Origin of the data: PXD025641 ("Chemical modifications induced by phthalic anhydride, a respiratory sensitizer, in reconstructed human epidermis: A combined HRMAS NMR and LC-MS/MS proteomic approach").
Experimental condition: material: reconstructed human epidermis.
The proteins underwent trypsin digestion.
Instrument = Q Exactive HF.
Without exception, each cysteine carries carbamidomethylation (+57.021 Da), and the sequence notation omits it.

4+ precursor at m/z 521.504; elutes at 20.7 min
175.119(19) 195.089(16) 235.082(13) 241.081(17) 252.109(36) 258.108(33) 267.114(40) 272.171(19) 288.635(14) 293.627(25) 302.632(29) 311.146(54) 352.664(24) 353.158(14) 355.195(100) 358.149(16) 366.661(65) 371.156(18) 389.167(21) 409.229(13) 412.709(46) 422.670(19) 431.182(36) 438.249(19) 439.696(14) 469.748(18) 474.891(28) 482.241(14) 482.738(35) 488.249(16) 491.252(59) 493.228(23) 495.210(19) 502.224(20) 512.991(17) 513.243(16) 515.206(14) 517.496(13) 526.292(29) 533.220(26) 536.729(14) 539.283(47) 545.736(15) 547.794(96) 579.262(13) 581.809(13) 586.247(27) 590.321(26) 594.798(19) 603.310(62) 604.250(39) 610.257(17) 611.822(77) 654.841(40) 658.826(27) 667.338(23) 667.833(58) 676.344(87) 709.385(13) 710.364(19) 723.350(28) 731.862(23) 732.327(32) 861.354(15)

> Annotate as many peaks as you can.
y1 +R (175.12) | y2 +P (272.17) | y3 +H (409.23) | y6 +GSR (709.39) | y6++ (355.20) | y7++ +D (412.71) | y8++ +R[Deamidated] (491.25) | y9++ +L (547.79) | y10++ +Q (611.82) | y11++ +E (676.34) | b2 +NH (252.11) | b3 +H (389.17) | b3++ (195.09) | b5 +GS (533.22) | b5++ (267.11) | b6++ +A (302.63) | b7++ +Q (366.66) | b8 +E (861.35) | b8++ (431.18) | b9++ +Q (495.21) | y8-H2O++ (482.24) | y8-NH3++ (482.74) | y9-NH3++ (539.28) | y10-NH3++ (603.31) | y11-H2O++ (667.34) | y11-NH3++ (667.83) | y12-NH3++ (731.86) | b2-NH3 (235.08) | b3-H2O (371.16) | b5-H2O (515.21) | b5-H2O++ (258.11) | b6-H2O (586.25) | b6-H2O++ (293.63) | b7-NH3++ (358.15) | b8-NH3++ (422.67) | internal-HGSA (353.16)

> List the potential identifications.
NHHGSAQEQLR[Deamidated]DGSRHPR [strong, 90%]

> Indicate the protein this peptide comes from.
Filaggrin (FLG, P20930), residues 2590 to 2607.

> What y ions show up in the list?
y1, y2, y3, y6, y7, y8, y9, y10 and y11.